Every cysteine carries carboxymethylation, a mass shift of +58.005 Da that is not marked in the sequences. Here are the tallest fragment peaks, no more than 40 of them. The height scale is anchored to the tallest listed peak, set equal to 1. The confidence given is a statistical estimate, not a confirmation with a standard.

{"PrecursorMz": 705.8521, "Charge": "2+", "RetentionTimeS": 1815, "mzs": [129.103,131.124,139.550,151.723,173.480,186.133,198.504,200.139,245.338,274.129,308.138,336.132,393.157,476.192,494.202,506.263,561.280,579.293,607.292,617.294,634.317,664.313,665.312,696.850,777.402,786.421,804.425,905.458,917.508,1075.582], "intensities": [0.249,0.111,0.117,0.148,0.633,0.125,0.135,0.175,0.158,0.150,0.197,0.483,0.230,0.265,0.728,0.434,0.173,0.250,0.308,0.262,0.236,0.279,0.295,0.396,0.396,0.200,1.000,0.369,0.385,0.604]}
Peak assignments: 506.263 (y5+), 634.317 (y6+), 804.425 (y8+), 917.508 (y9+), 1075.582 (y11+), 336.132 (b3+), 393.157 (b4+), 494.202 (b5+), 607.292 (b6+), 664.313 (b7+), 777.402 (b8+), 905.458 (b9+), 129.103 (y1-H2O+), 617.294 (y6-NH3+), 786.421 (y8-H2O+), 476.192 (b5-H2O+), 308.138 (a3+), 579.293 (a6+), 696.850 (prec-H2O++)
Best candidate: [-17.0265]-QSHGTIGLQSGTNK (99%)
Mods: cyclisation to pyroglutamate on the N-terminus | Molecular formula: C58H95N19O22 | Calculated mass: 1409.6899 Da | Precursor error: -0.2 ppm | Share of listed intensity explained: 77% | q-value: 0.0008 | Protein match: Transgelin (MEDL_50287, A0A8S3UAI8) | Location: 199-212 | Species: Mytilus edulis | Precursor neutral mass: 1409.690 Da

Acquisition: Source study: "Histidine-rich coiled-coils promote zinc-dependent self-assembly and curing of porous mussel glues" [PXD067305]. Source organism: Mytilus edulis. Digest: trypsin. What were the spectra measured on? Orbitrap Fusion.